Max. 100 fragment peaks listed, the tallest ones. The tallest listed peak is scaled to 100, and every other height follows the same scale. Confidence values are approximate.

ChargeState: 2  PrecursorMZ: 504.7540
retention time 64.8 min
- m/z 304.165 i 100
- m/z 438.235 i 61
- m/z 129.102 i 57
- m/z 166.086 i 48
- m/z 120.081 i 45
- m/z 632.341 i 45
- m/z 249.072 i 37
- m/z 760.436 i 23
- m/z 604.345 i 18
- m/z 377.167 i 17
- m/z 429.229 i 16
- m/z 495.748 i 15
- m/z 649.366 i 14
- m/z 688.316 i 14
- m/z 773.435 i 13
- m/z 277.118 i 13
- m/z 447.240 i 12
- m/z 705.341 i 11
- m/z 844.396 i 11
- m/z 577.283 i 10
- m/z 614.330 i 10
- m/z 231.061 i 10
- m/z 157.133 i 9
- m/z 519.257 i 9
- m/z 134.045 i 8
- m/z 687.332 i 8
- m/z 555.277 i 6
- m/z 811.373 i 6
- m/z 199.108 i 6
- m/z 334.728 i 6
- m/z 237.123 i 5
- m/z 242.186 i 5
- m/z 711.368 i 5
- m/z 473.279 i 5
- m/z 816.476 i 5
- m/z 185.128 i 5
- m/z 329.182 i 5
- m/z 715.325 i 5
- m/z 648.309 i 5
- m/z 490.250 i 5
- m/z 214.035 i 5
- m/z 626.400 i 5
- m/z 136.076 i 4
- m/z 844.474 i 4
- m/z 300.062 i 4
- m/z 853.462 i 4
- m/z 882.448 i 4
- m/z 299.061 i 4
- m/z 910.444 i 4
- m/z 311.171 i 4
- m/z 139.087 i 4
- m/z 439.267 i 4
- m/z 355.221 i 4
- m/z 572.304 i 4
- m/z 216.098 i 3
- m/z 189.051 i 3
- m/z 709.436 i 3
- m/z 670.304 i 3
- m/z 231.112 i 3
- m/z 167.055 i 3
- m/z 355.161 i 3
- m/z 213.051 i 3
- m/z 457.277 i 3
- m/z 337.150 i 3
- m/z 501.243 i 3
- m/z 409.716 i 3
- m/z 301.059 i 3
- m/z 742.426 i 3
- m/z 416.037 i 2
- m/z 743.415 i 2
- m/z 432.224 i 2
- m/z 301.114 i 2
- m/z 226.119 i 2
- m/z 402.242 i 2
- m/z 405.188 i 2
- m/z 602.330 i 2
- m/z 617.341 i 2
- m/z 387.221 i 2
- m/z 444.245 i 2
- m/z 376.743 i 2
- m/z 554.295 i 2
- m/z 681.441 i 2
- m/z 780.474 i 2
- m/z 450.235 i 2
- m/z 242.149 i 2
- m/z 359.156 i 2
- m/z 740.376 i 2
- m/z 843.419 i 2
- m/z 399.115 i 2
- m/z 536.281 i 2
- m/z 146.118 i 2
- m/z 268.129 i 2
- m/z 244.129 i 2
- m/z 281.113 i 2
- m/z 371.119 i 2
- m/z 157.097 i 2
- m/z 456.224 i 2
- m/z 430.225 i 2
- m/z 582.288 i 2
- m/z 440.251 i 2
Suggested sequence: KLSDDIGNF
P(correct): 90%
Precursor error: +1.1 ppm | Share of listed intensity explained: 15% | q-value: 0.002 | Taxon: Homo sapiens | Neutral mass: 1007.493 Da | Order not fixed by the main ion series: K1-L2, S3-D4, G7-N8
Peak assignments: {"y1+": 166.086, "imm F": 120.081, "precursor-H2O++": 495.748, "b2+": 242.186, "b7-H2O+": 711.368, "y3+": 337.150, "y4-H2O+": 432.224, "b4+": 444.245, "y4+": 450.235, "b8+": 843.419}
Looks chimeric with: GVIRSLM[+15.9949]AF, charge 2, m/z 505.28; its peaks: b2+ 157.097, y2+ 237.123, b6+ 626.400, y6+ 740.376, b7+ 773.435, b8+ 844.474, y7+ 853.462

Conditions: The sample comes from Homo sapiens. Experimental condition: extract: HLA-I bound peptides (immunoprecipitation). Protease: none. Tandem mass spectra were obtained on Orbitrap Fusion Lumos by means of HCD fragmentation.